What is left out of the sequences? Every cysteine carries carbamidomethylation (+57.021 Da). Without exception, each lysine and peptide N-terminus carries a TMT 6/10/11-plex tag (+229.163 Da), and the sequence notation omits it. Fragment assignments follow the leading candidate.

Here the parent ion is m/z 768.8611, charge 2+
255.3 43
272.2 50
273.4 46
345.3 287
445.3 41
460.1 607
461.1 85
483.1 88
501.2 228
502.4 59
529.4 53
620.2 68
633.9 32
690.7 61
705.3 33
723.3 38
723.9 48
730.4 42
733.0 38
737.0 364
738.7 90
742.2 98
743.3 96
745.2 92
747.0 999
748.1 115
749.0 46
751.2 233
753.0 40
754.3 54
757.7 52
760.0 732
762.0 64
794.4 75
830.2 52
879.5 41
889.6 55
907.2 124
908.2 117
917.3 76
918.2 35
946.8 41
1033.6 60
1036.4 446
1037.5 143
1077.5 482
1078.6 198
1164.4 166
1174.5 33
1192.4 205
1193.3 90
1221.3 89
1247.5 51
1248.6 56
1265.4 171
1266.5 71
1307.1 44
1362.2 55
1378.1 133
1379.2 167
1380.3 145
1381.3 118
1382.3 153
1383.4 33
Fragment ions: 272.2: y2, 345.3: b1, 460.1: b2, 461.1: b2 13C, 483.1: y4-18, 501.2: y4, 502.4: y4 13C, 620.2: b3, 760.0: parent-18(2+), 794.4: b5, 830.2: y7, 907.2: b6, 917.3: y8, 918.2: y8 13C, 1036.4: b7, 1037.5: b7 13C, 1077.5: y9, 1078.6: y9 13C, 1164.4: b8, 1174.5: y10-18, 1192.4: y10, 1193.3: y10 13C, 1247.5: b9-18, 1248.6: b9-17, 1265.4: b9, 1266.5: b9 13C
Match: DDCSSLEQTPR - very strong
PTMs: only the fixed ones
Theoretical neutral mass: 1535.7089 Da
Source protein: Serine/threonine-protein kinase LMTK1 (Aatk, Q80YE4)
Taxon: Mus musculus
Stretches of unproven order: P10-R11

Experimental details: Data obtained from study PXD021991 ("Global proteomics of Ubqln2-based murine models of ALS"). The study's record names Homo sapiens and Mus musculus. Conditions of this sample: material: hippocampus; tmt channels: Ubqln2 knockout and wild type littermates mixed; method: TMT10-plex SPS-MS3, Orbitrap Fusion; fraction: 4. Proteins were subjected to digestion with trypsin. Frag. method: CID. Fragments were measured at unit resolution, so match them within 0.5 m/z.